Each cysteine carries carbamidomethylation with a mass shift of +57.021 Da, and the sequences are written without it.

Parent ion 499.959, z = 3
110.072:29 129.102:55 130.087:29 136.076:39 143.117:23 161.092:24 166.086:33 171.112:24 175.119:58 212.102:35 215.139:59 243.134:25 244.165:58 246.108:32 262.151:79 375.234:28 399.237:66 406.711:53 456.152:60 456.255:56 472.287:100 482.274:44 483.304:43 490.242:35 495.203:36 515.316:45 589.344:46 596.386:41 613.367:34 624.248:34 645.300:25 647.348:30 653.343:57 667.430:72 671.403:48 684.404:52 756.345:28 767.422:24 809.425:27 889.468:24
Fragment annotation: y2 +PK 244.165, y6 613.367, y7 +A 684.404, b4 483.304, b5 +I 596.386, b6 +A 667.430, y1-H2O 129.102, y1-NH3 130.087
First choice: QRVVIAM[Oxidation]ALAANPK
Certainty: high
Modified residues: oxidation on M7; Molecular formula: C65H116N20O18S; Bonds covered: 6 of 13; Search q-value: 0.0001; Taxon: Bacillus atrophaeus; Precursor neutral mass: 1496.855 Da; Order taken from the database: Q1-V4, L9-N12, P13-K14

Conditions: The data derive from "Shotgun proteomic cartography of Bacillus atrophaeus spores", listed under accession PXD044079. Taxonomy: Bacillus atrophaeus ATCC 9372. Cleavage enzyme: trypsin. Instrument used: Q Exactive HF.